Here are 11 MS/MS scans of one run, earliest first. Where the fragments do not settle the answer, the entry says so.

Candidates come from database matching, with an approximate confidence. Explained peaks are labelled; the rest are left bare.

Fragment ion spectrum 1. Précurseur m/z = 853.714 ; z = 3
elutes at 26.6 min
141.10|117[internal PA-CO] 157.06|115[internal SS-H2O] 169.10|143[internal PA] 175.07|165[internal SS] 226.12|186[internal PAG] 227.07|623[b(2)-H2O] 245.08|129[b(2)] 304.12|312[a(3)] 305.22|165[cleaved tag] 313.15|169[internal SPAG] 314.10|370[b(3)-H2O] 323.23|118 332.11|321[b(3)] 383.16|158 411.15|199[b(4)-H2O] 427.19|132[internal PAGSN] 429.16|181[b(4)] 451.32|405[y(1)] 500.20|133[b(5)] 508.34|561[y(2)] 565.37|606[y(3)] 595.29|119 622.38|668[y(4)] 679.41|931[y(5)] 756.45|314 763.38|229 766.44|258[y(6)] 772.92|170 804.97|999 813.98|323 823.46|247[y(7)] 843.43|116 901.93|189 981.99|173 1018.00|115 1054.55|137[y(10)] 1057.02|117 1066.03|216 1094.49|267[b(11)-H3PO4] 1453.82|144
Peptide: [+42.0106]-SDSPAGSNPRT[+79.9663]PESSGSGSGGGGK[+304.2071]
Match confidence: tentative
Lower-ranked matches: [+42.0106]-SDSPAGS[+79.9663]NPRTPESSGSGSGGGGK[+304.2071] (speculative); [+42.0106]-SDSPAGSNPRTPES[+79.9663]SGSGSGGGGK[+304.2071] (speculative)
Measured neutral mass: 2558.120 Da

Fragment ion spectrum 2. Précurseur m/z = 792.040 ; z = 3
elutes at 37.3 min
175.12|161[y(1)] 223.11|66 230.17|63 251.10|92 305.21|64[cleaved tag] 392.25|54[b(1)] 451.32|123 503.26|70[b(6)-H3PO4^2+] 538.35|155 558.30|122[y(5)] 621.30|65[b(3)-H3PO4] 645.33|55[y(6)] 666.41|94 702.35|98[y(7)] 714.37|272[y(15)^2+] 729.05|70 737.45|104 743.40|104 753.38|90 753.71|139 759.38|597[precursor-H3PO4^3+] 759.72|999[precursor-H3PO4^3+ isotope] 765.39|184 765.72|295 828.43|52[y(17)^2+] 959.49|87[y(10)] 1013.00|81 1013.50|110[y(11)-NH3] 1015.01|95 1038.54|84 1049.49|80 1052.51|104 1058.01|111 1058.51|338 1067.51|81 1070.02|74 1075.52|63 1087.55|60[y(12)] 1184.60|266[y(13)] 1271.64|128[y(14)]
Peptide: [+304.2071]-SC[+57.0215]S[+79.9663]IDRSPGAGSLGSPASQR
Match confidence: good
Matched intensity: 55%
Measured neutral mass: 2373.098 Da

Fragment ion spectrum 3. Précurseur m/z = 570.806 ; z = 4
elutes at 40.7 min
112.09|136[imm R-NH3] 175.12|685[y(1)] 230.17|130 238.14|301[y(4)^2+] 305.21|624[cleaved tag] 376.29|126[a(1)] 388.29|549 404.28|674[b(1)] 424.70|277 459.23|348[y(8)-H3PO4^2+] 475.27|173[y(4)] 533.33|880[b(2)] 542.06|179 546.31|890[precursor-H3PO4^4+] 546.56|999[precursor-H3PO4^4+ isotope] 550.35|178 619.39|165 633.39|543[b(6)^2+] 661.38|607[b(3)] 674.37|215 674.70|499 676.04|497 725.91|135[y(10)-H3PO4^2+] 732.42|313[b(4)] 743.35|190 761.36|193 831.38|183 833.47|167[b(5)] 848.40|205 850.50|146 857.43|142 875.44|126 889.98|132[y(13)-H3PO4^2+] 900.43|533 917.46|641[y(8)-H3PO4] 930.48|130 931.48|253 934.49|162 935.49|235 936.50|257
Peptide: [+304.2071]-VEQATK[+304.2071]PS[+79.9663]FESGRR
Match confidence: firm
Matched intensity: 61%
Measured neutral mass: 2279.195 Da

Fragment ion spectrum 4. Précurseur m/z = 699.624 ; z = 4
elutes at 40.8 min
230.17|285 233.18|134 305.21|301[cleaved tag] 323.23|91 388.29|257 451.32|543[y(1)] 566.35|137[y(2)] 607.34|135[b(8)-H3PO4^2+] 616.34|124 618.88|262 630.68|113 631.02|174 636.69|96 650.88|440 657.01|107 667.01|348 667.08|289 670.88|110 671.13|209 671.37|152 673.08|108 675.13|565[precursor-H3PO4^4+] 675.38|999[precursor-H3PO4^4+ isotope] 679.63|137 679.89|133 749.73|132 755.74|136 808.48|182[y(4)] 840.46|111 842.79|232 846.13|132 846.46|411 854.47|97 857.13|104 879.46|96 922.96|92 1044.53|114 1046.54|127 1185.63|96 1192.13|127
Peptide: [+304.2071]-VRRPSES[+79.9663]DK[+304.2071]EDELDK[+304.2071]
Match confidence: tentative
Lower-ranked matches: [+304.2071]-VRRPS[+79.9663]ESDK[+304.2071]EDELDK[+304.2071] (speculative)
Measured neutral mass: 2794.467 Da

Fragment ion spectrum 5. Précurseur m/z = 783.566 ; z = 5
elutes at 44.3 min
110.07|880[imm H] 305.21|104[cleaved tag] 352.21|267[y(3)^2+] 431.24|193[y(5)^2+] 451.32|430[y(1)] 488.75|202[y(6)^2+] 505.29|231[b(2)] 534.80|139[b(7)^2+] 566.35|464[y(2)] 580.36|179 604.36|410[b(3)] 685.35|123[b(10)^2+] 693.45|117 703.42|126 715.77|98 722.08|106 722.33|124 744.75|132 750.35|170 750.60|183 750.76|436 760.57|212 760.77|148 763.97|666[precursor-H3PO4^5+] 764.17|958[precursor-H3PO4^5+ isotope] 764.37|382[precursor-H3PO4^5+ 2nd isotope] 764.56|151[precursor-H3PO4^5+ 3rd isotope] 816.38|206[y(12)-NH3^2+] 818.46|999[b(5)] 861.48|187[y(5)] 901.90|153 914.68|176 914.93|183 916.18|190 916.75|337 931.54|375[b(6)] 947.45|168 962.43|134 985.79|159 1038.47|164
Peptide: [+304.2071]-EAVVDLHADDSRIS[+79.9663]EDETERNGDDGTHDK[+304.2071]
Match confidence: tentative
Lower-ranked matches: [+304.2071]-EAVVDLHADDS[+79.9663]RISEDETERNGDDGTHDK[+304.2071] (speculative); [+304.2071]-EAVVDLHADDSRISEDET[+79.9663]ERNGDDGTHDK[+304.2071] (speculative)
Measured neutral mass: 3912.794 Da

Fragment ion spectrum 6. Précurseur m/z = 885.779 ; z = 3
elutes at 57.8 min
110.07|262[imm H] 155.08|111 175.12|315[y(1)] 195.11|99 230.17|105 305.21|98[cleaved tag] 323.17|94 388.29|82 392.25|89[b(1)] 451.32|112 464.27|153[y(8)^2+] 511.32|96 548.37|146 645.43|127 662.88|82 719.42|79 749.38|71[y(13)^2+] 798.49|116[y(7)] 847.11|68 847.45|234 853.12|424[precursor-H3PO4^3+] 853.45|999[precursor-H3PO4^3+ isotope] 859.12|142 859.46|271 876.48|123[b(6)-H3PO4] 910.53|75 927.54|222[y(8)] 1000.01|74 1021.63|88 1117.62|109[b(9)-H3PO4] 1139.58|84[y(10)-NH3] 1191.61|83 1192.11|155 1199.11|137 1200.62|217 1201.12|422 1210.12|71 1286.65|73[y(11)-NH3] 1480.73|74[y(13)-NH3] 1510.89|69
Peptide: [+304.2071]-SVS[+79.9663]TTNIAGHFNDESPLGLRR
Match confidence: tentative
Lower-ranked matches: [+304.2071]-SVST[+79.9663]TNIAGHFNDESPLGLRR (speculative); [+304.2071]-SVSTT[+79.9663]NIAGHFNDESPLGLRR (speculative); [+304.2071]-S[+79.9663]VSTTNIAGHFNDESPLGLRR (speculative)
Measured neutral mass: 2654.315 Da

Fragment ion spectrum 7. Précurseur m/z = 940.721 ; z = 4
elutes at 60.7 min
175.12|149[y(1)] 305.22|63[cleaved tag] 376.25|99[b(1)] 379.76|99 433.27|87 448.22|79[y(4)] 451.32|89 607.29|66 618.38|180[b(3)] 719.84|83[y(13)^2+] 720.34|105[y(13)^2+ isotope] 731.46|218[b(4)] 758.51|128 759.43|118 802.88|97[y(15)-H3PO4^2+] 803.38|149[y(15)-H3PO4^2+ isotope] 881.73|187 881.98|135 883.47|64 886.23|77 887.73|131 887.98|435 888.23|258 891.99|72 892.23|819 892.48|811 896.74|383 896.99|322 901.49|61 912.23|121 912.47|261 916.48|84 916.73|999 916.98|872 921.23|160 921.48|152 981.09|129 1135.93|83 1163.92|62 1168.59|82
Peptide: [+304.2071]-ALELPLAASSIPRPRT[+79.9663]PS[+79.9663]PESHRSPAEGSER
Match confidence: speculative
Lower-ranked matches: [+304.2071]-ALELPLAAS[+79.9663]SIPRPRTPS[+79.9663]PESHRSPAEGSER (speculative); [+304.2071]-ALELPLAASS[+79.9663]IPRPRTPS[+79.9663]PESHRSPAEGSER (speculative)
Measured neutral mass: 3758.855 Da

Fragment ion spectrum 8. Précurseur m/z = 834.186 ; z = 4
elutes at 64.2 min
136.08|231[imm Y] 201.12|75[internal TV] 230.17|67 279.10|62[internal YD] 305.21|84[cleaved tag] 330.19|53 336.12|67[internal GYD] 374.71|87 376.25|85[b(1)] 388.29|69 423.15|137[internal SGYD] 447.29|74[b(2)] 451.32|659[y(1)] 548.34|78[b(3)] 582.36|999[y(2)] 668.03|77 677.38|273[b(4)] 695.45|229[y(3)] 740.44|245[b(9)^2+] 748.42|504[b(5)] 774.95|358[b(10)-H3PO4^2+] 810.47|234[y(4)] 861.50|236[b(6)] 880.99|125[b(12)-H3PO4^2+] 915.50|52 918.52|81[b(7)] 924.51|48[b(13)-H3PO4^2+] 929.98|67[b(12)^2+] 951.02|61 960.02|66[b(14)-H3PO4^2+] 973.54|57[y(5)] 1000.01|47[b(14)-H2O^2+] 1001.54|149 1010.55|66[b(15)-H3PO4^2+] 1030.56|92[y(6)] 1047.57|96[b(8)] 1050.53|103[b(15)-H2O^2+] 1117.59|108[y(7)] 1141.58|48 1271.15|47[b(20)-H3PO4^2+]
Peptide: [+304.2071]-AATEALGEK[+304.2071]S[+79.9663]PDSATVSGYDIMK[+304.2071]
Match confidence: firm
Matched intensity: 89%
Measured neutral mass: 3332.715 Da

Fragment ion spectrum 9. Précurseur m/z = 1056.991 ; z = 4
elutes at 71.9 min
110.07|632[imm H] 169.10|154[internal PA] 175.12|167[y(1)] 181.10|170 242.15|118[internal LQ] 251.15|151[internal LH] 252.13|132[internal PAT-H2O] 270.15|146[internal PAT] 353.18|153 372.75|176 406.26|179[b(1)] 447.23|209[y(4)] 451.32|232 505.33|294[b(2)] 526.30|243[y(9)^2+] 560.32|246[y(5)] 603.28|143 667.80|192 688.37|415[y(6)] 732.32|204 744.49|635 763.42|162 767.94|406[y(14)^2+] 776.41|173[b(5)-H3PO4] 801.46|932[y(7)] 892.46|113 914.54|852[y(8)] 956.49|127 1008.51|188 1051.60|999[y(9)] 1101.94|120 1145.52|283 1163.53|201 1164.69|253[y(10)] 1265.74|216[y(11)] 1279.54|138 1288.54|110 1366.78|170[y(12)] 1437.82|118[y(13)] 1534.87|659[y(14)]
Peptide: [+304.2071]-TVS[+79.9663]SDGC[+57.0215]STPSREEGGC[+57.0215]SLAST[+79.9663]PATTLHLLQLSGQR
Match confidence: speculative
Lower-ranked matches: [+304.2071]-TVSS[+79.9663]DGC[+57.0215]STPSREEGGC[+57.0215]SLAST[+79.9663]PATTLHLLQLSGQR (speculative); [+304.2071]-TVS[+79.9663]SDGC[+57.0215]ST[+79.9663]PSREEGGC[+57.0215]SLASTPATTLHLLQLSGQR (speculative)
Measured neutral mass: 4223.935 Da

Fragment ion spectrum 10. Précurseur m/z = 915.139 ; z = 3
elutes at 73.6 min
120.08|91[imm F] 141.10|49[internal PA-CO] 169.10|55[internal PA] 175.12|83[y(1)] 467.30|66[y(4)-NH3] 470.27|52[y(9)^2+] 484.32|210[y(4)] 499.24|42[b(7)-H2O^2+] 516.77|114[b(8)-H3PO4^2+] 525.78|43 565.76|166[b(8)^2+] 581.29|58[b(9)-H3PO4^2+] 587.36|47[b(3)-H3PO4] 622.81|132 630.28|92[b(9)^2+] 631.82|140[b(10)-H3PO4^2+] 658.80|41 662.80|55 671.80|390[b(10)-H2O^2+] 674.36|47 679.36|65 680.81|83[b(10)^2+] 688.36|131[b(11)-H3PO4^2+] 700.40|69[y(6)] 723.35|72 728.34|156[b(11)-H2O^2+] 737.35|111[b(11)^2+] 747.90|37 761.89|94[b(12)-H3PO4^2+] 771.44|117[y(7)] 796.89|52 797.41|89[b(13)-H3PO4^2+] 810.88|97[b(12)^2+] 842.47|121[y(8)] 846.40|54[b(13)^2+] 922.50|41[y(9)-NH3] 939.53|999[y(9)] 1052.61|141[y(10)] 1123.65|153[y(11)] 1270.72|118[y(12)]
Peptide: [+304.2071]-RGS[+79.9663]SGSVDETLFALPAASEPVIR
Match confidence: tentative
Lower-ranked matches: [+304.2071]-RGSSGS[+79.9663]VDETLFALPAASEPVIR (speculative); [+304.2071]-RGSS[+79.9663]GSVDETLFALPAASEPVIR (speculative)
Measured neutral mass: 2742.395 Da

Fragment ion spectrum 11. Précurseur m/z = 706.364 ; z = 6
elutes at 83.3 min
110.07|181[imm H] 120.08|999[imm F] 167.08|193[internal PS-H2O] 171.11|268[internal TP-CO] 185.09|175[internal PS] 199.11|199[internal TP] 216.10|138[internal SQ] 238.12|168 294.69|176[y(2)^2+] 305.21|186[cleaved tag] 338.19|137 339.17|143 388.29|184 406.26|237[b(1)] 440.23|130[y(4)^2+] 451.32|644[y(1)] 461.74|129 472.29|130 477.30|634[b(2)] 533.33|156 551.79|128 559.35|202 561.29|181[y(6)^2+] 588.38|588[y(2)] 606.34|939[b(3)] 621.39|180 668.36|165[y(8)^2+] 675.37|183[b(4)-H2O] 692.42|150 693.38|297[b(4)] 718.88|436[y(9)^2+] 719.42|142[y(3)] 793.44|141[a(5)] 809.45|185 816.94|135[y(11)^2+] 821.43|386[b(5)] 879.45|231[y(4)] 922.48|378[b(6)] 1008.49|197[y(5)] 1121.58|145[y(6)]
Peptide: [+304.2071]-TAESQTPT[+79.9663]PSATSFFSGK[+304.2071]SPVTTLLEC[+57.0215]MHK[+304.2071]
Match confidence: tentative
Lower-ranked matches: [+304.2071]-TAESQTPTPSATSFFSGK[+304.2071]S[+79.9663]PVTTLLEC[+57.0215]MHK[+304.2071] (speculative); [+304.2071]-TAESQTPTPS[+79.9663]ATSFFSGK[+304.2071]SPVTTLLEC[+57.0215]MHK[+304.2071] (speculative); [+304.2071]-TAESQTPTPSATS[+79.9663]FFSGK[+304.2071]SPVTTLLEC[+57.0215]MHK[+304.2071] (speculative)
Measured neutral mass: 4232.140 Da

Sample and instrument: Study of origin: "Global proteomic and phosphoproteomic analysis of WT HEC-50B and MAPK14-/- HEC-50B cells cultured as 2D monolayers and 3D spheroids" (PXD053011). The biological material was derived from Homo sapiens. The study asks how 3D spheroid culture, which mimics malignant peritoneal effusion, changes the proteome and phosphoproteome of high grade endometrial carcinoma cells, and whether the kinase MAPK14 (p38a) is needed for these changes. Wild type and MAPK14 knockout HEC-50B cells were grown as 2D monolayers or 3D spheroids for 12 days in biological triplicate, then TMTpro 16plex labelled and pooled. These runs are the phosphopeptide-enriched fractions of the pooled plex. Sample details: strain: HEC-50B; material: cells; time: 12 days culture; extract: phosphopeptides (Fe-NTA enrichment); mixed conditions: wild type and MAPK14 knockout, 2D monolayer and 3D spheroid; fraction: 3. Digestion protease: trypsin. Which instrument and fragmentation? Orbitrap Exploris 480 and HCD.